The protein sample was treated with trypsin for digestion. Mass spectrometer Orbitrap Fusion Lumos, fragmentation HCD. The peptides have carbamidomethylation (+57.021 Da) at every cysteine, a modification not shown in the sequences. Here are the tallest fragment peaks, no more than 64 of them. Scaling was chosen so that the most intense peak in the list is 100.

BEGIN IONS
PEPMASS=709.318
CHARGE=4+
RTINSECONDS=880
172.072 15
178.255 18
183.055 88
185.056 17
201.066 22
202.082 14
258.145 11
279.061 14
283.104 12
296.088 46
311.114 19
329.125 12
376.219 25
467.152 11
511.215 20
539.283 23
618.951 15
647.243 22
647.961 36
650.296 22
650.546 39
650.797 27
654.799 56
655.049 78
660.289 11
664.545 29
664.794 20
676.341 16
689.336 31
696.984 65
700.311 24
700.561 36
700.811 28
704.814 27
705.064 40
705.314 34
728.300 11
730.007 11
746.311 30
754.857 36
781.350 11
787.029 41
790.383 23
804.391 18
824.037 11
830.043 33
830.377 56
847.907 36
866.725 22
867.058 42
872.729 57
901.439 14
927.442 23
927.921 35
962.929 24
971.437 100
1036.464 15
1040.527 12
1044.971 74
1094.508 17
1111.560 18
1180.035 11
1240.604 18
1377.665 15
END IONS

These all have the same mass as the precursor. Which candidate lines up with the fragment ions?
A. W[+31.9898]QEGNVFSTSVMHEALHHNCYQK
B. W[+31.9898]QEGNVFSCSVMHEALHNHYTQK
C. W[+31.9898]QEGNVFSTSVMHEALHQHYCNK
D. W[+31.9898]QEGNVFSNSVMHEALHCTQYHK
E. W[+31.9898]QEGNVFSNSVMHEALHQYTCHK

Candidate B, W[+31.9898]QEGNVFSCSVMHEALHNHYTQK. Ion matches (b and y): 15 for A, 27 for B, 16 for C, 15 for D and 14 for E.

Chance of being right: 85%
What each peak is: 172.072 (int(GN)) | 258.145 (y2-NH3) | 329.125 (b2-H2O) | 376.219 (y3) | 539.283 (y4) | 618.951 (y15 3+) | 647.243 (b5) | 647.961 (y16 3+) | 654.799 (y22 4+) | 655.049 (y22 4+ iso1) | 676.341 (y5) | 689.336 (y11 2+) | 696.984 (y17 3+) | 704.814 (precursor-H2O 4+) | 705.064 (precursor-NH3 4+) | 705.314 (precursor-NH3 4+ iso1) | 728.300 (b6-H2O) | 730.007 (y18 3+) | 746.311 (b6) | 754.857 (y12 2+) | 787.029 (y20 3+) | 790.383 (y6) | 804.391 (y13 2+) | 830.043 (y21 3+) | 830.377 (y21 3+ iso1) | 847.907 (y14 2+) | 872.729 (y22 3+) | 927.442 (y7) | 927.921 (y15 2+) | 962.929 (y16-NH3 2+) | 971.437 (y16 2+) | 1036.464 (y17-NH3 2+) | 1040.527 (y8) | 1044.971 (y17 2+) | 1094.508 (y18 2+) | 1111.560 (y9) | 1180.035 (y20 2+) | 1240.604 (y10) | 1377.665 (y11)